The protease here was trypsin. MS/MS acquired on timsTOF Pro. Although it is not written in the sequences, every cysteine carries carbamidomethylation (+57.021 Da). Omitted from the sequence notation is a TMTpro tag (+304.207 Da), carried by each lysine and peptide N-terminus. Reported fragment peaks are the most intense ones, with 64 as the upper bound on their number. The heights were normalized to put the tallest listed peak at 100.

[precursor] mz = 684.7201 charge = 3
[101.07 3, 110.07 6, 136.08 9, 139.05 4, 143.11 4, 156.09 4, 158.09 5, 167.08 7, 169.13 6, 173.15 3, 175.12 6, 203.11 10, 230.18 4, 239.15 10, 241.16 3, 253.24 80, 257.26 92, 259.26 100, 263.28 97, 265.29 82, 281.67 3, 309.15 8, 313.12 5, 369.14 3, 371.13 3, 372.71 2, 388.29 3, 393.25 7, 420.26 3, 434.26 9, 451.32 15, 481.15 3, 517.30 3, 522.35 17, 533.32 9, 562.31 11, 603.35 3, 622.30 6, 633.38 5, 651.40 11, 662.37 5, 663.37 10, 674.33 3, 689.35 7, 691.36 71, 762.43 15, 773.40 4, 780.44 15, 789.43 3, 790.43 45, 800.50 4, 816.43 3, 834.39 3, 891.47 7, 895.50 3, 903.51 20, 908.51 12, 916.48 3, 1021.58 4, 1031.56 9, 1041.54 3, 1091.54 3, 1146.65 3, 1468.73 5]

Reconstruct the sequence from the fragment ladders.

Neutral precursor mass: 2051.138 Da, from m/z 684.7201 at charge 3+.

y series, read from the C-terminus, beginning at water plus a proton (19.018):
y1 451.32: +432.30 = K(+304.21)
y2 522.35: +71.03 = A
y3 651.40: +129.05 = E
y4 780.44: +129.04 = E
y5 908.51: +128.07 = Q
y6 1021.58: +113.07 = L/I
Gap from the last y ion to MH+: 1030.57 = a gap (residues unknown)

b series | from N-terminus | start H+ (1.007):
b1 434.26: +433.25 = E with the terminal +304.21
b2 562.31: +128.05 = Q
b3 691.36: +129.05 = E
b4 790.43: +99.07 = V
b5 903.51: +113.08 = L/I
b6 1031.56: +128.05 = Q

The spectrum matches EQEVLQLQEEAK, whose calculated mass is 2051.140 Da. These steps cannot tell L from I.

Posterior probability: 99%
Matched peaks:
101.07	imm. Q
434.26	b1
451.32	y1
522.35	y2
562.31	b2
633.38	y3-H2O
651.40	y3
663.37	a3
674.33	b3-NH3
691.36	b3
762.43	y4-H2O
773.40	b4-NH3
780.44	y4
790.43	b4
891.47	y5-NH3
903.51	b5
908.51	y5
1021.58	y6
1031.56	b6